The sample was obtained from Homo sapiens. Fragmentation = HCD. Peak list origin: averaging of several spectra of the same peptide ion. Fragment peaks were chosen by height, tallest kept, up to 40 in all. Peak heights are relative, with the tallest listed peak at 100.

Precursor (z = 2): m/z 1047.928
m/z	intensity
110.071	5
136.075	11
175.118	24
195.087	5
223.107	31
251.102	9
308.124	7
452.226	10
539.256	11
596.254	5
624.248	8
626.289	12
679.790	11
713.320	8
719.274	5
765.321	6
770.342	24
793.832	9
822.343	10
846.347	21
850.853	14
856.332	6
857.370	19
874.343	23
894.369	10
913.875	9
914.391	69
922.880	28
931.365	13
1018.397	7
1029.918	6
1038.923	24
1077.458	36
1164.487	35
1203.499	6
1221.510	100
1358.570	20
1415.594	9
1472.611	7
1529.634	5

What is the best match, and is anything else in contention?
SYGSGGGGGGHGSYGSGSSSGGYR
Estimated confidence: almost certain

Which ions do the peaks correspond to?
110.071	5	imm. H
136.075	11	imm. Y
175.118	24	y1+
195.087	5	GH internal
223.107	31	a2+
251.102	9	b2+
308.124	7	b3+
452.226	10	y4+
539.256	11	y5+
596.254	5	unknown
624.248	8	unknown
626.289	12	y6+
679.790	11	y14++
713.320	8	y7+
719.274	5	b10-H2O+
765.321	6	y17++
770.342	24	y8+
793.832	9	y18++
822.343	10	unknown
846.347	21	a11+
850.853	14	unknown
856.332	6	b11-H2O+
857.370	19	y9+
874.343	23	b11+
894.369	10	y21++
913.875	9	y22-H2O++
914.391	69	y10+
922.880	28	y22++
931.365	13	b12+
1018.397	7	b13+
1029.918	6	unknown
1038.923	24	parent-H2O++
1077.458	36	y11+
1164.487	35	y12+
1203.499	6	y13-H2O+
1221.510	100	y13+
1358.570	20	y14+
1415.594	9	y15+
1472.611	7	y16+
1529.634	5	y17+

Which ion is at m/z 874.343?
m/z 874.343, ion b11+, the first 11 residues (SYGSGGGGGGH), charge 1+.

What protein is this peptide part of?
Keratin, type II cytoskeletal 1 (KRT1, P04264), residues 565 to 588.

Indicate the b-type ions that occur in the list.
b2, b3, b11, b12 and b13.

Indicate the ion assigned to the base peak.
The ion at m/z 1221.510 is y13+, corresponding to the last 13 residues (GSYGSGSSSGGYR), charge 1+.